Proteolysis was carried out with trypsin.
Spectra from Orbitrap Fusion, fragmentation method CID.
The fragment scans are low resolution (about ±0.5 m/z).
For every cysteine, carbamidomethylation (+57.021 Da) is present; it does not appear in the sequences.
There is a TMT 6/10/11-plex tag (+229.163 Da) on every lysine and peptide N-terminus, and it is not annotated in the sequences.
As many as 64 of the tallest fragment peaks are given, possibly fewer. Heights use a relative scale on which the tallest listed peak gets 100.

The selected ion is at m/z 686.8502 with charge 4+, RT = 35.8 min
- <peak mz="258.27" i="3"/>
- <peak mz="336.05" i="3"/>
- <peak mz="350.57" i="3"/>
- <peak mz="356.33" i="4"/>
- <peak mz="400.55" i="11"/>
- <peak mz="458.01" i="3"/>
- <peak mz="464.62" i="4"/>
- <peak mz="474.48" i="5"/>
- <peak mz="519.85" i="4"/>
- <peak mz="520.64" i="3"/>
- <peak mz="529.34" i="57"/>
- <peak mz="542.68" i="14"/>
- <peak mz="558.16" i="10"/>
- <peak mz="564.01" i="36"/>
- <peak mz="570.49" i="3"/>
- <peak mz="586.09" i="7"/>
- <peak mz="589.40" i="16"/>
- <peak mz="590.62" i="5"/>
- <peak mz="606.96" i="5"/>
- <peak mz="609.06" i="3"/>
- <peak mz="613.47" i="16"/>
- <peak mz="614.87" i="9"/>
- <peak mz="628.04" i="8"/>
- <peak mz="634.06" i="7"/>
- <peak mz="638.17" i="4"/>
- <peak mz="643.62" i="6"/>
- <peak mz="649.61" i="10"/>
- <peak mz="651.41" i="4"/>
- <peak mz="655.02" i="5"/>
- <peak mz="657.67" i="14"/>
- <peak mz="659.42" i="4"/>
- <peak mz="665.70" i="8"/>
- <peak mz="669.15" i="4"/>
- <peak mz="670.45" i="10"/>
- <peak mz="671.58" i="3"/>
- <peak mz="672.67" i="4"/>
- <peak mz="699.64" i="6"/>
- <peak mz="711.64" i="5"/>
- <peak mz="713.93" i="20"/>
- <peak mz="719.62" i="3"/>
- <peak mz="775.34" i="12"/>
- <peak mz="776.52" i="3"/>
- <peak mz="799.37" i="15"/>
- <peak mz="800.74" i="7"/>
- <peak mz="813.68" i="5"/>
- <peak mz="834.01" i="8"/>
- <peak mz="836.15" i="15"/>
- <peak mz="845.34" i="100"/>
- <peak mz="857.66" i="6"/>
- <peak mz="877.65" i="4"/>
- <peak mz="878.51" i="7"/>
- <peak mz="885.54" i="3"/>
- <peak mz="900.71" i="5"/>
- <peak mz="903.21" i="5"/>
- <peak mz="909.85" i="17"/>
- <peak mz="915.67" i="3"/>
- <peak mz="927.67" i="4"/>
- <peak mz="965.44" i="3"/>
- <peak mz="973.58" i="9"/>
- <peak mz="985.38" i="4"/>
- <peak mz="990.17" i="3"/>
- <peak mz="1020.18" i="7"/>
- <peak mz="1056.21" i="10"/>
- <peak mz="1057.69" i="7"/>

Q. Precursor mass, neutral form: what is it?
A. Multiplying (m/z − 1.00728) by 4 gives a neutral mass of 2743.372 Da.

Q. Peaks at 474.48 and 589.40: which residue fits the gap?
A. A residue mass of 115.03, that of aspartate (D), matches the observed gap of 114.92.

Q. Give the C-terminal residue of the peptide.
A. Arginine [R].

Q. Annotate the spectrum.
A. 474.48 -> y4 | 589.40 -> y5 | 775.34 -> y7 | 845.34 -> y14++ | 564.01 -> y14+++ | 909.85 -> y15++ | 649.61 -> y16+++ | 613.47 -> b5 | 670.45 -> b6 | 799.37 -> b7 | 400.55 -> b7++ | 927.67 -> b8 | 813.68 -> b12++ | 885.54 -> y9-H2O | 836.15 -> y14-H2O++ | 356.33 -> a2 | 973.58 -> y16++ or y10-NH3 | 671.58 -> b6 13C | 776.52 -> y7 13C

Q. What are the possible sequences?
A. {"GPSAAGEQEPDKESGASVDEVAR": "99%"}

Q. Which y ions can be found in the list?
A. y4, y5, y7, y14, y15 and y16.

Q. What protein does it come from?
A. Methionine aminopeptidase 2 (METAP2, P50579), residues 47 to 69.